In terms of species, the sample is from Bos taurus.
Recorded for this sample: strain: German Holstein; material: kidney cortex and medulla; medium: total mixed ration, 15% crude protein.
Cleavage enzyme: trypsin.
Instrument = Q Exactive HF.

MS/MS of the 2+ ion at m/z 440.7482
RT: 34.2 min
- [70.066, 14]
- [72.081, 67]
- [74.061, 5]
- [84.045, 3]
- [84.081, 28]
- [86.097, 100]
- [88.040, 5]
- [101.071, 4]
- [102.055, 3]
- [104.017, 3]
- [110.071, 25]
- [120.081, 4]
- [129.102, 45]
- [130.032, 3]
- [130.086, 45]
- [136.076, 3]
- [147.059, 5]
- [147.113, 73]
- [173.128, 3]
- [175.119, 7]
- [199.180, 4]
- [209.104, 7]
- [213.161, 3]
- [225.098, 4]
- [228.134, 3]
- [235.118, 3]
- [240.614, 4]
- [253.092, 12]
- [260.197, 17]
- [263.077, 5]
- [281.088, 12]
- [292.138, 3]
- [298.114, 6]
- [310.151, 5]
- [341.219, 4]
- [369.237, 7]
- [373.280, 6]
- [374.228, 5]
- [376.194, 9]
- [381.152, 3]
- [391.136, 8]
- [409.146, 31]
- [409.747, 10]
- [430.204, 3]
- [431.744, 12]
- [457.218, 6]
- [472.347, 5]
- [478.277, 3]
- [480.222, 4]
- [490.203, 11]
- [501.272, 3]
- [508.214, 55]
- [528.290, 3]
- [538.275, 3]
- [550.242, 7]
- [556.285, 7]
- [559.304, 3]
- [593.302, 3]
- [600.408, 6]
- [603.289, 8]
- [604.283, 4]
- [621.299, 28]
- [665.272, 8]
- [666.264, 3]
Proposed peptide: (fo)-DHQVLIK
How sure: 0.85
Modifications: formylation on the N-terminus
Chemical formula: C39H65N11O12
Calculated mass: 879.4814 Da
Explained intensity: 80%
Backbone bonds with an ion: 6 of 6
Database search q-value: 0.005
Protein match: Zeta-crystallin (CRYZ, O97764)
Protein's organism: Bos taurus
Assignments: {"86.097": "imm(L/I)", "147.113": "y1", "72.081": "imm(V)", "508.214": "b4", "129.102": "y1-H2O", "130.086": "y1-NH3", "409.146": "b3", "84.081": "imm(K-NH3)", "621.299": "b5", "110.071": "imm(H)", "260.197": "y2", "253.092": "a2", "281.088": "b2", "431.744": "p-H2O^2", "490.203": "b4-H2O", "603.289": "b5-H2O", "391.136": "b3-H2O", "369.237": "y6^2", "600.408": "y5", "373.280": "y3", "88.040": "imm(D)", "472.347": "y4", "263.077": "b2-H2O", "341.219": "internal-QVL", "480.222": "a4", "101.071": "imm(Q)", "228.134": "internal-QV", "213.161": "internal-VL", "593.302": "a5", "84.045": "imm(Q-NH3)", "478.277": "internal-HQVL", "381.152": "a3"}